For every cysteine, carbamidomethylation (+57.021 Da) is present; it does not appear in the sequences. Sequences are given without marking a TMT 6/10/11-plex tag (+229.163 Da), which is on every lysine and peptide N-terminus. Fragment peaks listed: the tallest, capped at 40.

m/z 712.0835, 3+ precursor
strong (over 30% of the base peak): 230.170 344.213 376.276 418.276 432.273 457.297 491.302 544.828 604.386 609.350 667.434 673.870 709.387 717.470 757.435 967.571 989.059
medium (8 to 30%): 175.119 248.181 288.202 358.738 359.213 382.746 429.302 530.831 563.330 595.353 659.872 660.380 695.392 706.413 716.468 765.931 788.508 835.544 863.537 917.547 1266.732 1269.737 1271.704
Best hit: EKFPQEEAIIDK
Reliability: 99%
Not ruled out: n/a
Modified residues: only the fixed ones
Formula: C89[13C]12H163N18[15N]3O28
Precursor mass error: -0.2 ppm
Cleavages seen: 10 of 11
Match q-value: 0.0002
Species: Homo sapiens
Measured neutral mass: 2133.229 Da
Order not fixed by the main ion series: P4-Q5
Marked peaks: 230.170 (tag ion), 376.276 (y(1)), 673.870 (b(7)^2), 709.387 (b(8)^2), 604.386 (y(3)), 491.302 (y(2)), 609.350 (b(6)^2), 544.828 (b(5)^2), 432.273 (b(3)^2), 717.470 (y(4)), 788.508 (y(5)), 863.537 (b(3)), 706.413 (parent-NH3^3), 765.931 (b(9)^2), 1271.704 (y(9)), 358.738 (b(2)^2), 716.468 (b(2)), 917.547 (y(6)), 835.544 (a(3)), 359.213 (b(1))
Another precursor seems to contribute: NLPLPPPPPPR, 2+, precursor 712.43. Ions: 175.119 (y(1)), 457.297 (b(2)), 563.330 (y(5)), 660.380 (y(6)), 667.434 (b(4)), 757.435 (y(7)), 967.571 (y(9))

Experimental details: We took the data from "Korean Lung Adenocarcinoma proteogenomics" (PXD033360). The sample analysed here came from Homo sapiens. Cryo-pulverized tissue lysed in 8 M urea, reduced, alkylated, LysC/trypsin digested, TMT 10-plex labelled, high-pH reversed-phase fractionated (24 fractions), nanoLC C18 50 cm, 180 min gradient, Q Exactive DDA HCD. The protein sample was treated with trypsin for digestion. For these measurements the instrument was Q Exactive and fragmentation was done by HCD.